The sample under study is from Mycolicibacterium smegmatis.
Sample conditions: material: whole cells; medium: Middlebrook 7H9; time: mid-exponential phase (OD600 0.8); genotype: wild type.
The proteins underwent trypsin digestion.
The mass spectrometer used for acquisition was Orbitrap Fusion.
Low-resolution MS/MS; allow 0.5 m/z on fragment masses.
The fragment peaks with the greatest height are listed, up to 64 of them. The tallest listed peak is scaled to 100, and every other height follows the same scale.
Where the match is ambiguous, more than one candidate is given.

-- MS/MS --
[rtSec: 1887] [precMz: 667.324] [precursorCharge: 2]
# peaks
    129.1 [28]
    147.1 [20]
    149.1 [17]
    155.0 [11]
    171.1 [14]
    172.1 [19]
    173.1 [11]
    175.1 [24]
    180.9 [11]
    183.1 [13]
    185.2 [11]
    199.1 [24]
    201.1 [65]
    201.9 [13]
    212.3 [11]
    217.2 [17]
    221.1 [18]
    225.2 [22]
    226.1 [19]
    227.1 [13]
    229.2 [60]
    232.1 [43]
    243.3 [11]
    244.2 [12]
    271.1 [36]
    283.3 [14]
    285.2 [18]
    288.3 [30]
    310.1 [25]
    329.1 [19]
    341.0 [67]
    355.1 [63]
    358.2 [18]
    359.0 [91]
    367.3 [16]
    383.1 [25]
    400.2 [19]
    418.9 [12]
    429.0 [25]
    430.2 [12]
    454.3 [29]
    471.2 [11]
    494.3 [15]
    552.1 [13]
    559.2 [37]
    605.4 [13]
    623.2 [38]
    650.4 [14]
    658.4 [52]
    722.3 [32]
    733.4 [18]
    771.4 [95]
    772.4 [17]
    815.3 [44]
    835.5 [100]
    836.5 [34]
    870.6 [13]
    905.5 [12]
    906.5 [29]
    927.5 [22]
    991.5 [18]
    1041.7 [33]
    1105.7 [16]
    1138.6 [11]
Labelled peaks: y1 +R = 175.1, y2 +G = 232.1, y4 +M[+15.9949]D = 494.3, y5 +E = 623.2, y6 +V = 722.3, y7 +I = 835.5, y9 +GV = 991.5, y10 +N = 1105.7, b2 +VE = 229.2, b4 +NG = 400.2, y3-H2O = 329.1, b4-NH3 = 383.1, a2 = 201.1, a5 = 471.2, parent-H2O 2+ = 658.4, y7 13C = 836.5
Peptide call: VENGVIVEM[+15.9949]DGR (prob. 0.99)
Modified residues: oxidation on M9 | Calculated mass: 1332.6344 Da | Intensity explained: 33% | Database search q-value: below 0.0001 | From protein: Diol/glycerol dehydratase large subunit domain-containing protein (MSMEI_1510, I7FGK5)